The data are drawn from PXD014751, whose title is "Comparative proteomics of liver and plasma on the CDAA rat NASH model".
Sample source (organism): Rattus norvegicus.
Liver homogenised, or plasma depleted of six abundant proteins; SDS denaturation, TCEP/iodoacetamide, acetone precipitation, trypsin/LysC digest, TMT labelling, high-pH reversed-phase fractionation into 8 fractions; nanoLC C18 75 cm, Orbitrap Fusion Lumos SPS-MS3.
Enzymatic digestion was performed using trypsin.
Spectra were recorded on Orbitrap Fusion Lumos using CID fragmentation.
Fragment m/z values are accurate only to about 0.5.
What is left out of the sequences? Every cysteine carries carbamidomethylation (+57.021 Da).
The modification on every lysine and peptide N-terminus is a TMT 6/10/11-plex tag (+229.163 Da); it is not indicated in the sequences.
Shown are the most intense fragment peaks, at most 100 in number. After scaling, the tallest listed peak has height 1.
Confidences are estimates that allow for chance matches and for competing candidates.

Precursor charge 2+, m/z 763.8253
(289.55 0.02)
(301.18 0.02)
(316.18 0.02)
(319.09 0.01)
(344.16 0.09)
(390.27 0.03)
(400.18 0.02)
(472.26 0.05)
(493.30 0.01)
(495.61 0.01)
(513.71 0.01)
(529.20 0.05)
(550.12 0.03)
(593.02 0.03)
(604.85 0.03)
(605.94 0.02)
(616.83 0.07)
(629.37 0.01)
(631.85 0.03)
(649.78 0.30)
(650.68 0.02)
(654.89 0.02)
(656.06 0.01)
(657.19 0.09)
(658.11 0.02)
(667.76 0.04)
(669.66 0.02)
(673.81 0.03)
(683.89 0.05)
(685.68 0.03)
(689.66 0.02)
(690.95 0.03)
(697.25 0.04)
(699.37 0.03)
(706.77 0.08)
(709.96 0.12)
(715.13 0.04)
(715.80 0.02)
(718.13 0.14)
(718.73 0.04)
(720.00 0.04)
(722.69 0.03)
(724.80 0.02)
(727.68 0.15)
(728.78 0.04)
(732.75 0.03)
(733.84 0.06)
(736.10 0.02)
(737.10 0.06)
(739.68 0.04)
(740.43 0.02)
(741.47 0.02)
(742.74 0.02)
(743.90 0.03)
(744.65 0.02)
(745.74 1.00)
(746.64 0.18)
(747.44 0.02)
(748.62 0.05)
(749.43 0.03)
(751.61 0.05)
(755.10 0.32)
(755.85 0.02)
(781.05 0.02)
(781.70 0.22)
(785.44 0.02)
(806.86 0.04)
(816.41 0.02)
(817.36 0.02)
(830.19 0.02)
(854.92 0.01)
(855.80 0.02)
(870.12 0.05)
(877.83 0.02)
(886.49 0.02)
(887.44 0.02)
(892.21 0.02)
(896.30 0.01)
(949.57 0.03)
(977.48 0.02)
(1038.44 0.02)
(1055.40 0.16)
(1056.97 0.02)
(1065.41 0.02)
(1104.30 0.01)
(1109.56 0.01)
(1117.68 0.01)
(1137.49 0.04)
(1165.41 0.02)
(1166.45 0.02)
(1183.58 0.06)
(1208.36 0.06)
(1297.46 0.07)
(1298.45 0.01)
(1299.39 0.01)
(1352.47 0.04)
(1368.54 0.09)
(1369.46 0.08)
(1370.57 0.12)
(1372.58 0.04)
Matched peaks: y4 390.27 | y5 550.12 | y6 709.96 | y7 870.12 | y9 1055.40 | b1 344.16 | b2 472.26 | b3 529.20 | b4 657.19 | b5 817.36 | b7 1137.49 | b8 1208.36 | b10 1352.47 | y10-H2O 1165.41 | a1 316.18 | parent-H2O++ 755.10 | b4 13C 658.11 | y10-H2O 13C 1166.45
Proposed sequence: NQGQCCCAGSR
Est. probability: 99%
Mods: only the fixed ones
Elemental formula: C53[13C]4H96N21[15N]O21S3
Mass error: -1.7 ppm
Cleavages seen: 9 of 10
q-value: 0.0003
From protein: Aldehyde dehydrogenase, mitochondrial (Aldh2, P11884)
Location: 316-326